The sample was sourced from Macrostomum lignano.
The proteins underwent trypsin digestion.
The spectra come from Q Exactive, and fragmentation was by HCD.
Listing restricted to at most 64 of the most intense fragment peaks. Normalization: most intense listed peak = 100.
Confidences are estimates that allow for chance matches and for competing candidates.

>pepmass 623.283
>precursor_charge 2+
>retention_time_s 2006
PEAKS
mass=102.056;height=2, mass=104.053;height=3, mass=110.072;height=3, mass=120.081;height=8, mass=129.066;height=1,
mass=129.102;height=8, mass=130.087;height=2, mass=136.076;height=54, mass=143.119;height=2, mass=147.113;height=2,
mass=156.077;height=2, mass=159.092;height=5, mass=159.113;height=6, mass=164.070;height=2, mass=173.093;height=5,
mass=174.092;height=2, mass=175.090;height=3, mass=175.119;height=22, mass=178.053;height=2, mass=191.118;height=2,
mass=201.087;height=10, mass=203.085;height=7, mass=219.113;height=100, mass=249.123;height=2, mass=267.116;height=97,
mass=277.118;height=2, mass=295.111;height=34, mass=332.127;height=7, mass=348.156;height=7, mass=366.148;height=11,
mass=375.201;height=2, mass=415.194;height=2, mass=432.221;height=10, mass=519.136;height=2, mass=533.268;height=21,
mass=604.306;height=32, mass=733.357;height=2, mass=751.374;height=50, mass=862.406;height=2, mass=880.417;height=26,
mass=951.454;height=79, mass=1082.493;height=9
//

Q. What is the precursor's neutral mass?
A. Subtract 1.00728 from the m/z and multiply the result by 2: 1244.551 Da.

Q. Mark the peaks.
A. 219.113 -> FA internal | 267.116 -> a2 | 951.454 -> y9 | 136.076 -> Imm-Y | 751.374 -> y7 | 295.111 -> b2 | 604.306 -> y6 | 880.417 -> y8 | 175.119 -> y1 | 533.268 -> y5 | 366.148 -> b3 | 201.087 -> AE internal | 432.221 -> y4 | 1082.493 -> y10 | 120.081 -> Imm-F | 203.085 -> MA internal | 332.127 -> MAE internal | 348.156 -> AEF internal | 173.093 -> AT internal | 104.053 -> Imm-M | 175.090 -> MA-28 internal | 862.406 -> y8-18 | 102.056 -> Imm-E | 375.201 -> y3 | 415.194 -> y4-17 | 191.118 -> FA-28 internal | 733.357 -> y7-18 | 249.123 -> EF-28 internal | 277.118 -> EF internal | 129.066 -> GA internal

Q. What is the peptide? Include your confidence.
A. YMAEFATGAER 99%

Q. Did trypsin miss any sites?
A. None present.